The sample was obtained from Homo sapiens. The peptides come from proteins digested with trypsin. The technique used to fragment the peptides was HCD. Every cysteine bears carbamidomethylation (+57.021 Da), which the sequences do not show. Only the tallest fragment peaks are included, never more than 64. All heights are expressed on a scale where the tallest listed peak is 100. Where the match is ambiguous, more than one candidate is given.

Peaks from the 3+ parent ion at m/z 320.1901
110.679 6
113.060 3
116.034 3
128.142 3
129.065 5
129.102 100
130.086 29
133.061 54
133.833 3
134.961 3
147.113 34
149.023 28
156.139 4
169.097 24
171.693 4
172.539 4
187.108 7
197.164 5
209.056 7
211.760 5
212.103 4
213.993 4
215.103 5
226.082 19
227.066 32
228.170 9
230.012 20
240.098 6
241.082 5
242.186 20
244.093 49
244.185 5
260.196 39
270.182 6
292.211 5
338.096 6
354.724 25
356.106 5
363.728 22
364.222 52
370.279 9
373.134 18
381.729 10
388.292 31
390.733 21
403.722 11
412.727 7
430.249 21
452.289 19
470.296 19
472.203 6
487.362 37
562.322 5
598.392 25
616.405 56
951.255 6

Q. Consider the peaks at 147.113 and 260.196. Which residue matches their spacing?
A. The gap comes to 113.083. The residue that fits is leucine or isoleucine (L/I), residue mass 113.084.

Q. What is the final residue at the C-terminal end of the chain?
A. Lysine, symbol K.

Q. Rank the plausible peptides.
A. VDQEVKLK (99%)

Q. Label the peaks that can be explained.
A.
ion	m/z
y1-H2O	129.102
y1-NH3	130.086
y1	147.113
a2	187.108
b2	215.103
y2-H2O	242.186
y4^2	244.185
y2	260.196
y6-H2O^2	363.728
y6-NH3^2	364.222
y3-H2O	370.279
DQE internal	373.134
y3	388.292
y7^2	430.249
EVKL internal	470.296
b4	472.203
y4	487.362
y5-H2O	598.392
y5	616.405

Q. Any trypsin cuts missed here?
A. missed=1; after K6.

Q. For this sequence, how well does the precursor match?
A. Computed m/z 320.1904, giving -1.1 ppm error.

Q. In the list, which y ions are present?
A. y1, y2, y3, y4, y5 and y7.